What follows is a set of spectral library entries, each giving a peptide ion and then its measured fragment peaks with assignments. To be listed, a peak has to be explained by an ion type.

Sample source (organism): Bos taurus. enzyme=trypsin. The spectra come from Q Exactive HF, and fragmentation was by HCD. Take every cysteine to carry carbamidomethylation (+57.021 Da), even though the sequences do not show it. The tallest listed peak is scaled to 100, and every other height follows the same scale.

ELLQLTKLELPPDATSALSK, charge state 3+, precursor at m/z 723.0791
147.112 (6) [y1];
215.139 (16) [a2];
225.123 (4) [b2-H2O];
234.145 (5) [y2];
242.151 (8) [LQ internal];
243.134 (11) [b2];
310.137 (3) [PPD internal];
356.219 (5) [b3];
381.177 (3) [PPDA internal];
445.237 (15) [y9++];
466.268 (5) [b4-H2O];
493.761 (100) [y10++];
597.358 (4) [b5];
792.411 (7) [y8];
809.485 (5) [b7-NH3];
826.504 (9) [b7];
889.462 (44) [y9];
921.576 (3) [b8-H2O];
939.590 (8) [b8];
986.515 (43) [y10];
1050.621 (5) [b9-H2O];
1068.632 (15) [b9];
1181.718 (14) [b10]
How sure: 99%

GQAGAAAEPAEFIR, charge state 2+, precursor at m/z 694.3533
169.061 (14) [b2-NH3];
175.119 (13) [y1];
186.087 (54) [b2];
200.102 (14) [QA internal];
257.123 (21) [b3];
271.140 (11) [AGAA internal];
328.161 (8) [QAGA internal];
357.190 (7) [a5];
368.156 (8) [b5-NH3];
385.180 (14) [b5];
438.206 (7) [b6-H2O];
439.196 (8) [b6-NH3];
456.222 (10) [b6];
685.845 (12) [prec-NH3++];
732.405 (100) [y6];
861.448 (41) [y7];
932.481 (70) [y8];
1003.520 (77) [y9];
1074.547 (13) [y10];
1131.573 (40) [y11];
1202.619 (37) [y12]
How sure: 99%